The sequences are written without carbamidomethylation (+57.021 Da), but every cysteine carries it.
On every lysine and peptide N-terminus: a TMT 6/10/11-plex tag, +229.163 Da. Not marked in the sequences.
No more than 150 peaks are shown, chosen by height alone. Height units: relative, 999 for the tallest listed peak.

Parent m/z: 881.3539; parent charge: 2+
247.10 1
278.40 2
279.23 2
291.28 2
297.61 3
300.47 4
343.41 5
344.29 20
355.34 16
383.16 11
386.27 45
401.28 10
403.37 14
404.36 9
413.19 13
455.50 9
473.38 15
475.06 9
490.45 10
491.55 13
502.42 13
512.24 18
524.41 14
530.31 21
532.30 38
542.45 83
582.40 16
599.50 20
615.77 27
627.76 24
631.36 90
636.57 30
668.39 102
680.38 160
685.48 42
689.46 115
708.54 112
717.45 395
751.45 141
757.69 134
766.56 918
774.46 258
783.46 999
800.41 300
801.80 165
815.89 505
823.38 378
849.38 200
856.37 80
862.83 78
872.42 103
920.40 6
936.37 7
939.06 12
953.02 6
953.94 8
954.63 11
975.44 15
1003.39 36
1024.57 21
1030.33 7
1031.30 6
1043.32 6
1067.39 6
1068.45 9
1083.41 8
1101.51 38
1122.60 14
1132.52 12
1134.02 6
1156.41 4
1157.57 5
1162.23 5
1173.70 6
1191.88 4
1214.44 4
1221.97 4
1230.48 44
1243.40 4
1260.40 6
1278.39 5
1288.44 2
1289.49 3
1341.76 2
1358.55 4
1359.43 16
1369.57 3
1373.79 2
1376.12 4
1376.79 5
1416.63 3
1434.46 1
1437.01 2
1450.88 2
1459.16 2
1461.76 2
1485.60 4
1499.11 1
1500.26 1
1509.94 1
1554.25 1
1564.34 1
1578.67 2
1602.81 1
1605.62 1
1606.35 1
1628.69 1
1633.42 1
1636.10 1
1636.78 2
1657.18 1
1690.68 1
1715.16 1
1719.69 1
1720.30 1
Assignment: RSS[+79.9663]FS[+79.9663]M[+15.9949]EEGDVL [80%]; alternatively RS[+79.9663]SFS[+79.9663]M[+15.9949]EEGDVL [15%]
Localization is not certain.
Protein: Transcription factor EB (TFEB, P19484); Residues: 465-476; Precursor neutral mass: 1760.693 Da
Matched peaks (top candidate): 386.27 = b1+, 532.30 = y5+, 542.45 = b3-H3PO4+, 615.77 = b7++, 631.36 = b8-H3PO4++, 680.38 = b8++, 689.46 = b4-H3PO4+, 717.45 = b10-H3PO4++, 766.56 = b10++ or b11-H3PO4++, 815.89 = b11++, 856.37 = b5-H3PO4+, 872.42 = parent-H2O++, 1003.39 = b6-H3PO4+, 1024.57 = y9-H3PO4+, 1101.51 = b6+, 1132.52 = b7-H3PO4+, 1230.48 = b7+

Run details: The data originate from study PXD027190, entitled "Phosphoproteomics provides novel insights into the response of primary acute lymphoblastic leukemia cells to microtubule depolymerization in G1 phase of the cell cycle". Sample organism: Homo sapiens. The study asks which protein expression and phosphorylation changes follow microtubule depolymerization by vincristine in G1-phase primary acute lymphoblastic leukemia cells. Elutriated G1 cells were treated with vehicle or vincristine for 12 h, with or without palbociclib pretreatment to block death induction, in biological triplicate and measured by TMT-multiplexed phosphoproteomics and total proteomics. Sample conditions: strain: ALL-5 primary acute lymphoblastic leukemia cells; material: cells (G1 phase, elutriated); health: acute lymphoblastic leukemia; medium: Iscove's Modified Dulbecco's Medium with supplements; extract: phosphopeptide enriched (TiO2 and Fe-NTA). Proteolysis was carried out with trypsin. Recorded on Orbitrap Fusion Lumos. Fragment tolerance: 0.5 m/z.